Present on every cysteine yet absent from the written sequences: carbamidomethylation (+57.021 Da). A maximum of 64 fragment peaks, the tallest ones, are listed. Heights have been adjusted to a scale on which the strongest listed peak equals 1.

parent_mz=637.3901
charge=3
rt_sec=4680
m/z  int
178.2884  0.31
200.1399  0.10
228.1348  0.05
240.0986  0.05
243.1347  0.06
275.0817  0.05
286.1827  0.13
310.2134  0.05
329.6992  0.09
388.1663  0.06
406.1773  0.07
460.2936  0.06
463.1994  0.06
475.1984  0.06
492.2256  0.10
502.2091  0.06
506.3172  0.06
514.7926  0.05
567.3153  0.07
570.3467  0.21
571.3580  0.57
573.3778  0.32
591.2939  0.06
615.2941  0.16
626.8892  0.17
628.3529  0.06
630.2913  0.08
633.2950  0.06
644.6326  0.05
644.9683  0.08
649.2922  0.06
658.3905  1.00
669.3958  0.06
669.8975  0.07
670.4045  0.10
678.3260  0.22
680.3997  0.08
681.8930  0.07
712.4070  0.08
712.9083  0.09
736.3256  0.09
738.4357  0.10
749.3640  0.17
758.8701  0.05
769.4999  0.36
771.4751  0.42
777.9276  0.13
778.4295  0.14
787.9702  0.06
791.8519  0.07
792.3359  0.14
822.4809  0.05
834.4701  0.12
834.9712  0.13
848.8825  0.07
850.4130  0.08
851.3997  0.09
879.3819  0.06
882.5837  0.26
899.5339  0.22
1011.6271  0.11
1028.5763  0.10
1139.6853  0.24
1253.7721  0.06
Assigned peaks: 571.36 (y5), 286.18 (y5(2+)), 658.39 (y6), 329.70 (y6(2+)), 771.48 (y7), 899.53 (y8), 1028.58 (y9), 514.79 (y9(2+)), 669.40 (y12(2+)), 460.29 (b4), 573.38 (b5), 769.50 (b7), 882.58 (b8), 1011.63 (b9), 506.32 (b9(2+)), 1139.69 (b10), 570.35 (b10(2+)), 626.89 (b11(2+)), 670.40 (b12(2+)), 243.13 (internal-IE), 310.21 (internal-LPV), 567.32 (internal-PVIEQ), 680.40 (internal-PVIEQI), 669.90 (y12(2+) M+1)
Match: KIFALPVIEQISPVLSR - very strong, 99%
Formula: C90H152N22O23; Precursor mass error: +4.4 ppm; Matched intensity: 57%; Bond coverage: 8 of 16; Protein: Putative glucose-6-phosphate 1-epimerase (yeaD, P39173); Protein positions: 4-20; Residues the ladder does not order: K1-A4, P6-V7, P13-R17

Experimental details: Biological source: Escherichia coli. Sample conditions: fraction: peptide SEC fraction 8. Digested with trypsin. For these measurements the instrument was Orbitrap Fusion Lumos and fragmentation was done by HCD.